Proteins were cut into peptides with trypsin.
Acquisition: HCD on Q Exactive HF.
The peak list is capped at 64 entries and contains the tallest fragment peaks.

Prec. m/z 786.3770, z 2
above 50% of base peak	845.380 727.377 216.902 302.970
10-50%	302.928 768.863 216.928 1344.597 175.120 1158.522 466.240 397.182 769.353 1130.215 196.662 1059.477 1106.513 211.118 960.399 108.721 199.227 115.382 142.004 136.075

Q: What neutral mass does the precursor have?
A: Multiplying (m/z − 1.00728) by 2 gives a neutral mass of 1570.739 Da.

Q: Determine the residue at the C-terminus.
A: Arginine (R)

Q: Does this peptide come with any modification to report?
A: No, there is none to report.

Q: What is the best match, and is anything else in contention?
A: ARGEVVDYSEQYR
Match confidence: high, 99%
Lower-ranked matches: none found

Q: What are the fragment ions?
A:
  136.075 imm(Y)
  175.120 y1
  211.118 b2-NH3
  397.182 b4-NH3
  466.240 y3
  727.377 b7
  845.380 y6
  960.399 y7
  1059.477 y8
  1106.513 b10
  1158.522 y9
  1344.597 y11

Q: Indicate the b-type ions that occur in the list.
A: b7 and b10.

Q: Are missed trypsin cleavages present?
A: 1 in total, after R2.